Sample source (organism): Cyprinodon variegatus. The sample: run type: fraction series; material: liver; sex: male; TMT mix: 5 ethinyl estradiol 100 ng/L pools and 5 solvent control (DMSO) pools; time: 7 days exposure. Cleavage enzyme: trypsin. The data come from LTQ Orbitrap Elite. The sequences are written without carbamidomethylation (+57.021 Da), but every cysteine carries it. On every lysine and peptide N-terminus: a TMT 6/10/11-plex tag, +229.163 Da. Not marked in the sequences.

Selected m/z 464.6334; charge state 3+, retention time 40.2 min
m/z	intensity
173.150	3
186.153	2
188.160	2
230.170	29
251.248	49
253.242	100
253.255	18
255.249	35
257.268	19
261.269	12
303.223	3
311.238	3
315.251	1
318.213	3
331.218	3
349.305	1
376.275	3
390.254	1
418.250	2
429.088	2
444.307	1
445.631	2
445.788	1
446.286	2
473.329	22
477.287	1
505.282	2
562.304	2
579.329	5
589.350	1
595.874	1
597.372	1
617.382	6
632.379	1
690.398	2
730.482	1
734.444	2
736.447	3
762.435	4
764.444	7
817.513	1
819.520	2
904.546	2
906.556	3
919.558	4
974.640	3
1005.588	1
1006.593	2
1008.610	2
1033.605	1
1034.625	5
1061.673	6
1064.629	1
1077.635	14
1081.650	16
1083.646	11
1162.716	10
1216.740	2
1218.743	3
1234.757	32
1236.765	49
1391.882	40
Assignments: 376.275 [y1+ +K], 473.329 [y2+ +P], 444.307 [y4++ +GK], 974.640 [y5+ +S], 1061.673 [y6+ +S], 331.218 [b1+ +T], 418.250 [b2+ +S], 505.282 [b3+ +S], 562.304 [b4+ +G], 919.558 [b5+ +K], 303.223 [a1+], 390.254 [a2+], 477.287 [a3+], 1391.882 [precursor+], 230.170 [cleaved tag]
ID: TSSGKPK
Conf.: high
PTMs: only the fixed ones
Chemical formula: C53[13C]12H113N12[15N]3O17
Calculated mass: 1390.8752 Da
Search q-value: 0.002
Measured neutral mass: 1390.878 Da
Order not shown by the fragments: none